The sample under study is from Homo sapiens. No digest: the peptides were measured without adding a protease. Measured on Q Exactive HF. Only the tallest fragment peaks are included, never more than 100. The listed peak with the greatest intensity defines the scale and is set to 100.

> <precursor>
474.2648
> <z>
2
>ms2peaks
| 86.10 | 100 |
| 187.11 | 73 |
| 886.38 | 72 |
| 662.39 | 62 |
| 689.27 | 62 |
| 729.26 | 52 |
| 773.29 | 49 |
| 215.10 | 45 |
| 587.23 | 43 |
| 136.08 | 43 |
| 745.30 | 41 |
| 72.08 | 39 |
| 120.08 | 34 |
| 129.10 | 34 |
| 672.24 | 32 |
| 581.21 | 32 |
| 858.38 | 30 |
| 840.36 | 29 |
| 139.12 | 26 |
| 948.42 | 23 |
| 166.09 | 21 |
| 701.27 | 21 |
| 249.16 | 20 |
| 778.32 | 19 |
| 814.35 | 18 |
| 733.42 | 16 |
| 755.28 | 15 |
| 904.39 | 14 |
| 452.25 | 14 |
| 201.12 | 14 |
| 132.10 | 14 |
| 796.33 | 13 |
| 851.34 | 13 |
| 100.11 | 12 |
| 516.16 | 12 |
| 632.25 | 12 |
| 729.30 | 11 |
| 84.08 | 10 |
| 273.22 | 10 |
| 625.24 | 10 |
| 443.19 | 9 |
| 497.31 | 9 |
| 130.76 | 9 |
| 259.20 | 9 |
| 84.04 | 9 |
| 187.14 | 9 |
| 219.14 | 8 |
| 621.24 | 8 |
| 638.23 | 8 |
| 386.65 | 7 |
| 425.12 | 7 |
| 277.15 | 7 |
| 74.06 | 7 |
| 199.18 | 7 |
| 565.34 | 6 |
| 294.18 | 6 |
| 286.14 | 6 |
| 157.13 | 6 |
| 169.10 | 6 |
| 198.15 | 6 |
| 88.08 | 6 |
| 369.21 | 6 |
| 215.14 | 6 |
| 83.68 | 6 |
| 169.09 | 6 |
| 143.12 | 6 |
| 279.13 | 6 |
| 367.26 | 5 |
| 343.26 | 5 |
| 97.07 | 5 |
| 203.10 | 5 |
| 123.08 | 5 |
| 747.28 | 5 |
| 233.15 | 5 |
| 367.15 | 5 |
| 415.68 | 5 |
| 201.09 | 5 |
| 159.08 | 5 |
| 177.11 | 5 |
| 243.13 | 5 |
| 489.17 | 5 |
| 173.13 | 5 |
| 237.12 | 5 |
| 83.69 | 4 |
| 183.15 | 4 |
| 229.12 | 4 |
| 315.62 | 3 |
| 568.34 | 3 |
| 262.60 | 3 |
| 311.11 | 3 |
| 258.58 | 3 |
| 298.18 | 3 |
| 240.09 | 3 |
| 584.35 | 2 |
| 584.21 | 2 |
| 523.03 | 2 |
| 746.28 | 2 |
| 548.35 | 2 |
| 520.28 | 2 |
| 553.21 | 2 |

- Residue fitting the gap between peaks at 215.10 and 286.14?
  A residue mass of 71.04, that of alanine (A), matches the observed gap of 71.04.

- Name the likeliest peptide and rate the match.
  DVAPLSAKF
Assignment confidence: very strong, 99%

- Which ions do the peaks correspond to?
  72.08: immonium V
84.08: immonium K-NH3
86.10: immonium L/I
120.08: immonium F
166.09: y1
187.11: a2
215.10: b2
277.15: y2-NH3
286.14: b3
294.18: y2
298.18: int PLS
369.21: int APLS
452.25: y4
497.31: int PLSAK
565.34: y5
662.39: y6
733.42: y7

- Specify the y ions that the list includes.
  y1, y2, y4, y5, y6 and y7.

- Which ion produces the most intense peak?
  That peak, m/z 86.10, is immonium L/I: the immonium ion of leucine or isoleucine.

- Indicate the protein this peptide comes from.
  Protein FAM193A (FAM193A, P78312), residues 297 to 305.